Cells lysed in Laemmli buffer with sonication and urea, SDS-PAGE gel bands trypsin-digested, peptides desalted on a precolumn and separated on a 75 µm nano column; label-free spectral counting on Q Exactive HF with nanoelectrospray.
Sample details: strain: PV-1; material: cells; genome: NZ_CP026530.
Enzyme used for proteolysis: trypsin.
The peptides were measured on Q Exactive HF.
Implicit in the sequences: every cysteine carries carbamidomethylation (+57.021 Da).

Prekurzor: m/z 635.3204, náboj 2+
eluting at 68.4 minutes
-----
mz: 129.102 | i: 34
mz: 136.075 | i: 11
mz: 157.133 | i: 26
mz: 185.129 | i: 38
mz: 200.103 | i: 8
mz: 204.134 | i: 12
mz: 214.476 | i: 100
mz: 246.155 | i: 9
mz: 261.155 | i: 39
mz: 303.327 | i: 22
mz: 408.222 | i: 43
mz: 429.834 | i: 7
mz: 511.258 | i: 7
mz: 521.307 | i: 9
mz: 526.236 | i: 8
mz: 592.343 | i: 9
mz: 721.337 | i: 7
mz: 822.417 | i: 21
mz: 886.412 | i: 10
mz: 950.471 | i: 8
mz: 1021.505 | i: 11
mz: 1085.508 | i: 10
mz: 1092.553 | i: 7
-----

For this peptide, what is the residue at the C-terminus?
Lysine, K.

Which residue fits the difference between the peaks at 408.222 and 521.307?
The residue matching the gap of 113.085 is leucine or isoleucine (L/I), residue mass 113.084.

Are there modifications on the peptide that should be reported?
Yes, list oxidation on M5 and oxidation on M6.

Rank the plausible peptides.
IAAQM(+15.99)M(+15.99)AIFGGK - 99%

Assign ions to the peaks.
mz,ion
129.102,y1-H2O
157.133,a2
185.129,b2
200.103,int. AQ
204.134,y2
261.155,y3
408.222,y4
521.307,y5
592.343,y6
822.417,y8-CH4SO
886.412,y8
950.471,y9-CH4SO
1021.505,y10-CH4SO
1085.508,y10
1092.553,y11-CH4SO

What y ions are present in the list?
y2, y3, y4, y5, y6, y8 and y10.

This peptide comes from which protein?
Quinone-reactive Ni/Fe-hydrogenase large chain (NAMH_0575, B9L8N3, Nautilia profundicola), residues 205 to 216.